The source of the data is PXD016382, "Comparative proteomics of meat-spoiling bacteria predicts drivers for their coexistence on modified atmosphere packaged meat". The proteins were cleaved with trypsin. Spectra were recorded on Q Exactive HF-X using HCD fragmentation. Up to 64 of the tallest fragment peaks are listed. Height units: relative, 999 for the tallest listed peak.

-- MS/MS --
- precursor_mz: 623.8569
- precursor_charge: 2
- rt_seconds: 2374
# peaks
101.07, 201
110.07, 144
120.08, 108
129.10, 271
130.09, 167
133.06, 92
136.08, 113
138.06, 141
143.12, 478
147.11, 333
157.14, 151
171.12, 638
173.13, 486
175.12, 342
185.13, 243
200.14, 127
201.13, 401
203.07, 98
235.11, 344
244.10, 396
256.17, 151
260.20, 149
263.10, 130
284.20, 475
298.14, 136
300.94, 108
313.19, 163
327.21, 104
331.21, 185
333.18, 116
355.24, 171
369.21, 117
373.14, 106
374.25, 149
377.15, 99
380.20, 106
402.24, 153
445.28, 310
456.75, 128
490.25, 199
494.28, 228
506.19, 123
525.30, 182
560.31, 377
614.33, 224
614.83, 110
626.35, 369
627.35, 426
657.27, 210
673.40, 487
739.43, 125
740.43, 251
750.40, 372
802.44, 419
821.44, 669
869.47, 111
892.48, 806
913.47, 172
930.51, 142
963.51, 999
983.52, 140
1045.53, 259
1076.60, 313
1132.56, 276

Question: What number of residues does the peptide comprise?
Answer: Its length is 12 residues.

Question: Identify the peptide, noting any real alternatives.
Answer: AVIAAAQQYGVR
How sure: confident
Other possibilities: n/a

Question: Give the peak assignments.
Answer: 963.51 -> y9, 892.48 -> y8, 821.44 -> y7, 171.12 -> b2, 143.12 -> a2, 284.20 -> b3, 750.40 -> y6, 175.12 -> y1, 1076.60 -> y10, 494.28 -> y4, 101.07 -> imm. Q, 331.21 -> y3, 355.24 -> b4, 256.17 -> internal IAA, 136.08 -> imm. Y, 327.21 -> internal IAAA
Likely co-fragmented peptide: LSDQELDANIK (2+, m/z 623.33): 147.11 -> y1, 201.13 -> b2, 260.20 -> y2, 374.25 -> y3, 445.28 -> y4, 560.31 -> y5, 673.40 -> y6, 802.44 -> y7, 930.51 -> y8, 1045.53 -> y9, 1132.56 -> y10